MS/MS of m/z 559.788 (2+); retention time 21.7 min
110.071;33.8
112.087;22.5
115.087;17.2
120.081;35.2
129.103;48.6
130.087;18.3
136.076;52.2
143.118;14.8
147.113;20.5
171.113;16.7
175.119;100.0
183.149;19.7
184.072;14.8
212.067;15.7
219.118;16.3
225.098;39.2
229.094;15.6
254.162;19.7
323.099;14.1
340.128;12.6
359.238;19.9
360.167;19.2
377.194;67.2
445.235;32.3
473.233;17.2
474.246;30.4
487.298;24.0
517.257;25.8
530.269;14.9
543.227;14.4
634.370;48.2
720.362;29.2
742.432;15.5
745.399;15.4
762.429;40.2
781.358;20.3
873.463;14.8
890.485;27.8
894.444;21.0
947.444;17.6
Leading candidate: NNQQFQALR 0.99
Molecular formula: C47H75N17O15; Theoretical neutral mass: 1117.5629 Da; Intensity explained: 37%; Bond coverage: 6 of 8; Observed mass: 1117.561 Da
Matched peaks:
175.12 y1
634.37 y5
762.43 y6
120.08 imm F
890.49 y7
487.30 y4
112.09 imm R-NH3
359.24 y3
212.07 b2-NH3
229.09 b2
745.40 y6-NH3
873.46 y7-NH3
340.13 b3-NH3

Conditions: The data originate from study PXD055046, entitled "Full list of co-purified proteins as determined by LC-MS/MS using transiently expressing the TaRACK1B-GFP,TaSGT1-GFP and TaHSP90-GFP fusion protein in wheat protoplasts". Organism(s): Triticum aestivum. Sample details: material: protoplasts; genotype: transient expression of TaSGT1-GFP; treatment: bait TaSGT1-GFP; time: 16 h after transfection; extract: immunoprecipitation eluate. Digestion of the proteins employed trypsin. Fragmentation by HCD.